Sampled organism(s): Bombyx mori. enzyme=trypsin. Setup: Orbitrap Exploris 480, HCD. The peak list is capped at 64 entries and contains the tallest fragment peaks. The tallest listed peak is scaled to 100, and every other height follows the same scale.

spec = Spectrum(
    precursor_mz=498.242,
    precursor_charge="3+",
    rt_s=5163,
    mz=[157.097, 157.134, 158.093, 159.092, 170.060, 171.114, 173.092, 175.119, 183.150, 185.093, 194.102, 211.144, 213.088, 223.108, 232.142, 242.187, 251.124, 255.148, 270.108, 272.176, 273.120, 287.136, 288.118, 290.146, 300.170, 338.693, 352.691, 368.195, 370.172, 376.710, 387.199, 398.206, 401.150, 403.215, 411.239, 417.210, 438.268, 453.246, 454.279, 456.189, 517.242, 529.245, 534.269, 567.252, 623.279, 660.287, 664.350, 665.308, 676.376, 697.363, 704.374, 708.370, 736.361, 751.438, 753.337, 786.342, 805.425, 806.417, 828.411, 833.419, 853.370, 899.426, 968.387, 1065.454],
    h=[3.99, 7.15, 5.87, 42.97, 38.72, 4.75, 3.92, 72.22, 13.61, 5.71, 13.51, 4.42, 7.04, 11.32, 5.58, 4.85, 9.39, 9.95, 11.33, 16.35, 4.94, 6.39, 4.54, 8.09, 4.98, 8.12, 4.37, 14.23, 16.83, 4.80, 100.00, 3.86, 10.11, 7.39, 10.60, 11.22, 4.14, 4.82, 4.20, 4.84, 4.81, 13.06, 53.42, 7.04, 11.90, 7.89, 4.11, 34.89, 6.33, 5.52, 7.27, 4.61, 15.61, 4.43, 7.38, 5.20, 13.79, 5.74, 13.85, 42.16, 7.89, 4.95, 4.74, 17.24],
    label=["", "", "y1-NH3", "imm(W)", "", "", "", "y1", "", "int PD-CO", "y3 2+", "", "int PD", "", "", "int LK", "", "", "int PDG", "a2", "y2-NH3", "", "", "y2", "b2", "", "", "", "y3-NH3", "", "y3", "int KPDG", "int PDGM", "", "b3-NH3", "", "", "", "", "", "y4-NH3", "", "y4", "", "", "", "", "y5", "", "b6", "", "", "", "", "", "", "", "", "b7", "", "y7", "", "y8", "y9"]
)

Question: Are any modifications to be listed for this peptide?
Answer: Modifications to report: none.

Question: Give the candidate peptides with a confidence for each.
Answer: WLKPDGMMFPDR (0.99)